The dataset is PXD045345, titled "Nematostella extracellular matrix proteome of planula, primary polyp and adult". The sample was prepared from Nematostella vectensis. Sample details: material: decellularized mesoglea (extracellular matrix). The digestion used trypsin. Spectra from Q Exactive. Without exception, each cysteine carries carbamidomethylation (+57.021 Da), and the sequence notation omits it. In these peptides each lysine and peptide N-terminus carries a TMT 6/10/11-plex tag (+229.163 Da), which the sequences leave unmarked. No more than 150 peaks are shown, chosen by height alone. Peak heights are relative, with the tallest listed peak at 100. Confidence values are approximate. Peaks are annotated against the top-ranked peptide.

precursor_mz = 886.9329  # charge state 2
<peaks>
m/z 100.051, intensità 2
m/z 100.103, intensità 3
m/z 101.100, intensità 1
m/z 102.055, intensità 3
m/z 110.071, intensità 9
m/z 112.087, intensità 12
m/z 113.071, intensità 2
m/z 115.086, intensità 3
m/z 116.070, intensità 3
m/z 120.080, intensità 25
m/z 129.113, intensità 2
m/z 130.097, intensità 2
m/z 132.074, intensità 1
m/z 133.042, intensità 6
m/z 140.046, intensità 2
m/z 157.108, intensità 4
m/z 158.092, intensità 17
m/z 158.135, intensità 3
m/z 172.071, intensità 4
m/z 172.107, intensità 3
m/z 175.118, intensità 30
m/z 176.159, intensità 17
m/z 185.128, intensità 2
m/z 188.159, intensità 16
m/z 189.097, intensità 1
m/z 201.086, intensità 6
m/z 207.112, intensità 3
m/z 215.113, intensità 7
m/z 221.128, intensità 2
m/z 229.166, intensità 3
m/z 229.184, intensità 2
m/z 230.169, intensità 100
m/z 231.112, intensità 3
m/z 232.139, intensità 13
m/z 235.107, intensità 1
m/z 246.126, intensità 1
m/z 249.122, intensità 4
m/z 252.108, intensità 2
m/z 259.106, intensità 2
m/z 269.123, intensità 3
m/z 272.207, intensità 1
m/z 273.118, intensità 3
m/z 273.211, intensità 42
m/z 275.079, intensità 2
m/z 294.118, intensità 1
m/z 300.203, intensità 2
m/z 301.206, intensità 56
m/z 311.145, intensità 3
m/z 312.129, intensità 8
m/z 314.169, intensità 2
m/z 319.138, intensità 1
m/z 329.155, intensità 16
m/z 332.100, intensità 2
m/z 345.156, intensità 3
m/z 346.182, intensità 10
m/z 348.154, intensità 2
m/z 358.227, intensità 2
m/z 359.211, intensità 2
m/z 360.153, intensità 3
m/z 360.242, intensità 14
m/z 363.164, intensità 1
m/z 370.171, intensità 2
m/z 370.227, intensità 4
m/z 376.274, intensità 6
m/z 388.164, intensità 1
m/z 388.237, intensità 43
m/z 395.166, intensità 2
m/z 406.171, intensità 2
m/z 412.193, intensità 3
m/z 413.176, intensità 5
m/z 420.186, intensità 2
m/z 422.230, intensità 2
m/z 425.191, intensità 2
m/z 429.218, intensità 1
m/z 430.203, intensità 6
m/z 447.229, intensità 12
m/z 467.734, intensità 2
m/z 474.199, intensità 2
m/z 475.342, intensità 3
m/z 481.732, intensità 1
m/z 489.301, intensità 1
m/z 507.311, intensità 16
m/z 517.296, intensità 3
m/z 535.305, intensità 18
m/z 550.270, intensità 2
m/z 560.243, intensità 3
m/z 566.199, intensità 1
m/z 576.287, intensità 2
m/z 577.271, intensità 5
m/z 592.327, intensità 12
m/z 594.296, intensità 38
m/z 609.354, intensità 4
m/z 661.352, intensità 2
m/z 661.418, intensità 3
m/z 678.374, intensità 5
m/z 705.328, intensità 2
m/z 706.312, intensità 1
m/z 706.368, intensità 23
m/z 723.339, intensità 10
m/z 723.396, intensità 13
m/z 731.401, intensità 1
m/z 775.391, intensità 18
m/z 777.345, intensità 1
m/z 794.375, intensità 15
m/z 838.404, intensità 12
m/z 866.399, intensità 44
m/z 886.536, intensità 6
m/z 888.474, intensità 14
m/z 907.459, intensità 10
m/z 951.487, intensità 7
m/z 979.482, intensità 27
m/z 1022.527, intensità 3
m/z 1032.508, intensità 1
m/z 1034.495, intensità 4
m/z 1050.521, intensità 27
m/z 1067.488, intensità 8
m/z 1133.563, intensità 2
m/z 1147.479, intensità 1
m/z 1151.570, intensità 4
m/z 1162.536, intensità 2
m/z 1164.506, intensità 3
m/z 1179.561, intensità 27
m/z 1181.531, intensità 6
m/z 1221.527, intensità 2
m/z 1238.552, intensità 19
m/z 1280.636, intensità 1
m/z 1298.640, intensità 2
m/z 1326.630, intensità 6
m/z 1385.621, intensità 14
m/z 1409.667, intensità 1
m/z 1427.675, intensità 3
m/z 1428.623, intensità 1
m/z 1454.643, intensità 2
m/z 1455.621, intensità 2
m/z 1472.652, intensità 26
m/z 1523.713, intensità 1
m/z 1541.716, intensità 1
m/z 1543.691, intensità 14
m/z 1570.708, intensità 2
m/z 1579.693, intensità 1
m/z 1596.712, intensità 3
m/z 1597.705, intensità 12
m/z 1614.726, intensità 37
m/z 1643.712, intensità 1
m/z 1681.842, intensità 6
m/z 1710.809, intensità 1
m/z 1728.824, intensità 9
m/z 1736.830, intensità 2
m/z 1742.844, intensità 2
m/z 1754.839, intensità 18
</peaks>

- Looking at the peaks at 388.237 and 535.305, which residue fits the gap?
  Observed 147.068, residue mass 147.068, matched to phenylalanine (F).

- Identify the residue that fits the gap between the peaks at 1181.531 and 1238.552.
  The difference is 57.021, which corresponds to glycine (G), residue mass 57.021.

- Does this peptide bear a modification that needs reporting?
  No, none.

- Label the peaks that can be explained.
  102.055 [imm E], 112.087 [imm R-NH3], 120.080 [imm F], 129.113 [imm R], 133.042 [imm C(cam)], 157.108 [y1-H2O], 158.092 [y1-NH3], 172.071 [internal-GN], 175.118 [y1], 185.128 [internal-LA], 201.086 [internal-AE], 207.112 [internal-SF-CO], 215.113 [y2-NH3], 221.128 [internal-FT-CO], 230.169 [intact tag], 231.112 [internal-FT-H2O], 232.139 [y2], 235.107 [internal-SF], 249.122 [internal-FT], 273.118 [internal-TNG], 273.211 [a1], 275.079 [internal-NC], 301.206 [b1], 314.169 [internal-LAE], 319.138 [internal-FGN], 329.155 [y3-NH3], 332.100 [internal-GNC], 345.156 [internal-CLA], 346.182 [y3], 348.154 [internal-AEF], 360.242 [a2], 363.164 [internal-FTN], 370.227 [b2-H2O], 388.164 [internal-NCL], 388.237 [b2], 406.171 [internal-SFGN], 420.186 [internal-FTNG], 429.218 [y4-H2O], 430.203 [y4-NH3], 447.229 [y4], 474.199 [internal-CLAE], 507.311 [a3], 517.296 [b3-H2O], 535.305 [b3], 576.287 [y5-H2O], 577.271 [y5-NH3], 592.327 [b4], 594.296 [y5], 678.374 [a5], 705.328 [y6-H2O], 706.312 [y6-NH3], 706.368 [b5], 723.339 [y6], 777.345 [y7-NH3], 794.375 [y7], 838.404 [a6], 866.399 [b6], 907.459 [y8], 951.487 [a7], 979.482 [b7], 1022.527 [a8], 1032.508 [b8-H2O], 1050.521 [b8], 1067.488 [y9], 1151.570 [a9], 1162.536 [b9-NH3], 1164.506 [y10-NH3], 1179.561 [b9], 1181.531 [y10], 1221.527 [y11-NH3], 1238.552 [y11], 1298.640 [a10], 1326.630 [b10], 1385.621 [y12], 1409.667 [b11-H2O], 1427.675 [b11], 1454.643 [y13-H2O], 1455.621 [y13-NH3], 1472.652 [y13], 1523.713 [b12-H2O], 1541.716 [b12]

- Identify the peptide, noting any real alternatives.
  1. ASFGNCLAEFTNGR (prob. 99%)

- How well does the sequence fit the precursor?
  Error in ppm: -0.1 (calculated m/z 886.9330).